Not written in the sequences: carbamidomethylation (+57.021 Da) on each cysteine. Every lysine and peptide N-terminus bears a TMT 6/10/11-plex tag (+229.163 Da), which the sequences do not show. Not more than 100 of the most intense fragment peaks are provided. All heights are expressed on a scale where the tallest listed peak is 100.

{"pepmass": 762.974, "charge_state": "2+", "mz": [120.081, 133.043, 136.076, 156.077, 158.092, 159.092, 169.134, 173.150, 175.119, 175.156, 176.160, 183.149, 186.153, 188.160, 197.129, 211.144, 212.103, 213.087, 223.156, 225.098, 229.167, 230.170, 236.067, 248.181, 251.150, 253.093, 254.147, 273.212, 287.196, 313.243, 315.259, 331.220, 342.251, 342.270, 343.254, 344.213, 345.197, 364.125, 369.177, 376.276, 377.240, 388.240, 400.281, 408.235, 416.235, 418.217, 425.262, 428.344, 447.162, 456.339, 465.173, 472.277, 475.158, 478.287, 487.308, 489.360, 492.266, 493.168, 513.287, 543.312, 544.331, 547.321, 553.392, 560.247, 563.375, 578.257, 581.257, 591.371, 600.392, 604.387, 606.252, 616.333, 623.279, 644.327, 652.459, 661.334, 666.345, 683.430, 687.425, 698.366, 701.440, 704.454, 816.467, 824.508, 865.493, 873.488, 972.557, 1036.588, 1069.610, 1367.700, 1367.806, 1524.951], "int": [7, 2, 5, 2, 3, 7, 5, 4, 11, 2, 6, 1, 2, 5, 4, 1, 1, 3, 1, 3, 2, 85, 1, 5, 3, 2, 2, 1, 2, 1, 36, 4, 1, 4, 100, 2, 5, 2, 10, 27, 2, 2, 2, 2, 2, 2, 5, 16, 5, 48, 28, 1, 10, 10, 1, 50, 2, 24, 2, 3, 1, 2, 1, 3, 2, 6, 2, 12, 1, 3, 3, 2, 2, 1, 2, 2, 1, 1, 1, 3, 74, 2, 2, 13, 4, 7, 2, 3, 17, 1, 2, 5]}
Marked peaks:
  376.276 y1 +K
  489.360 y2 +L
  604.387 y3 +N(deam)
  701.440 y4 +P
  816.467 y5 +D
  873.488 y6 +G
  972.557 y7 +V
  1069.610 y8 +P
  343.254 b1 +L
  456.339 b2 +I
  553.392 b3 +P
  652.459 b4 +V
  824.508 b6 +GD
  1036.588 b8 +PN(deam)
  683.430 y4-H2O
  315.259 a1
  428.344 a2
  1524.951 parent
  169.134 internal PV-CO
  183.149 internal IP-CO
  197.129 internal PV
  211.144 internal IP
  213.087 internal DP
  369.177 internal PVGD
  581.257 internal PVGDPN(deam)
  230.170 whole tag
Leading candidate: LIPVGDPN(deam)LK
Conf.: 99%
Molecular formula: C65[13C]8H123N13[15N]2O19 | Cleavages seen: 9 of 9 | Measured neutral mass: 1523.933 Da

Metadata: Conditions of this sample: organism: Eulimnogammarus cyaneus; material: whole body; mixed conditions: heat shock (24.6 °C, 24 h), control 6 °C before and after exposition, pooled reference. The proteins underwent trypsin digestion. These spectra were measured on Q Exactive. Multiply charged fragments may be listed at their singly charged m/z, since the data were charge-deconvoluted.